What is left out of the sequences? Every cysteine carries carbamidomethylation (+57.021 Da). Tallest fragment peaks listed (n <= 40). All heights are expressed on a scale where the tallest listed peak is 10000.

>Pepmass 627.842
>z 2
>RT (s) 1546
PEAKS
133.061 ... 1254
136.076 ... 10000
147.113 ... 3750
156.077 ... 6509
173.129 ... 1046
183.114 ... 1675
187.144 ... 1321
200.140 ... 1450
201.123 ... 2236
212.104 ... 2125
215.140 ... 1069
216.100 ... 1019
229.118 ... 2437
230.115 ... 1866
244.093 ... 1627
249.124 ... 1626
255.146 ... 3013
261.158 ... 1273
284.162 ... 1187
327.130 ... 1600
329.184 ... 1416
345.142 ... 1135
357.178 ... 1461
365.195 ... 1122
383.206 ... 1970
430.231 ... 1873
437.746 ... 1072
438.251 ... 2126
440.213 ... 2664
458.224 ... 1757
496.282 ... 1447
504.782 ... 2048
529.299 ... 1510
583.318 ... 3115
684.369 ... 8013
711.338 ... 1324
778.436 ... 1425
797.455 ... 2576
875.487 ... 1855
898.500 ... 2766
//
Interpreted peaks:
mz,ion
684.369,y6+
156.077,y1+
583.318,y5+
255.146,y2+
898.500,y8+
440.213,b4-H2O+
797.455,y7+
229.118,b2+
201.123,a2+
212.104,internal QT-H2O
504.782,y9-H2O++
383.206,y3+
430.231,a4+
230.115,internal QT
458.224,b4+
244.093,internal DQ
327.130,internal DQT-H2O
357.178,b3+
496.282,y4+
329.184,a3+
187.144,internal TI-CO
345.142,internal DQT
365.195,y3-H2O+
215.140,internal TI
216.100,internal DQ-CO
Putative peptide: LDQTITSIQVH 99%
Chemical formula: C54H91N15O19 | Share of listed intensity explained: 64% | Bonds covered: 9 of 10 | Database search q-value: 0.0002 | Neutral mass: 1253.669 Da | Residues whose order the peaks leave open: L1-D2

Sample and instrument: Recorded for this sample: organism: Plasmodium falciparum; strain: NF54; extract: streptavidin pull-down of biotinylated proteins; method: nanoLC-MS/MS Orbitrap Exploris 480 DDA positive mode. Proteolysis was carried out with trypsin. Fragmented using HCD.